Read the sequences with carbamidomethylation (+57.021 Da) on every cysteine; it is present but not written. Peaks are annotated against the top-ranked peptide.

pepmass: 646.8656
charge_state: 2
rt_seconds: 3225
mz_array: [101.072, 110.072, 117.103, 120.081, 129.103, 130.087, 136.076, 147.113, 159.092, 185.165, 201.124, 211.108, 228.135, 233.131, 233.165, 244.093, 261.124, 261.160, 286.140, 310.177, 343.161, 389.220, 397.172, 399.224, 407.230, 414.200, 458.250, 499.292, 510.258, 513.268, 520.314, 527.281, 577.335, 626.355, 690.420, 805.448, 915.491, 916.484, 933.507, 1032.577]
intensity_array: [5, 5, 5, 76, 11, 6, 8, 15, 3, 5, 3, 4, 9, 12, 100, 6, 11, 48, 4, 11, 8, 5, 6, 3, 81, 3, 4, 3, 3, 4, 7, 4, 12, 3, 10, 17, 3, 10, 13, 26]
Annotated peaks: 147.113 = y1, 310.177 = y2, 407.230 = y3, 520.314 = y4, 577.335 = y5, 690.420 = y6, 805.448 = y7, 933.507 = y8, 1032.577 = y9, 261.160 = b2, 129.103 = y1-H2O, 130.087 = y1-NH3, 389.220 = y3-H2O, 915.491 = y8-H2O, 916.484 = y8-NH3, 458.250 = y8-H2O²⁺, 233.165 = a2, 228.135 = internal VQ, 233.131 = internal PY-CO, 244.093 = internal QD, 261.124 = internal PY, 286.140 = internal DLG, 343.161 = internal VQD, 399.224 = internal DLGL, 414.200 = internal QDLG, 101.072 = imm Q, 120.081 = imm F, 136.076 = imm Y
Call: FIVQDLGLPYK (prob. 99%)
PTMs: none | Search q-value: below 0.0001 | Order not fixed by the main ion series: F1-I2

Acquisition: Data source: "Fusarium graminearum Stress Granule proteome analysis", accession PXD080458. This sample is of Fusarium graminearum origin. Sample details: extract: stress granule-enriched fraction. Proteins were digested with trypsin. Which instrument? Q Exactive.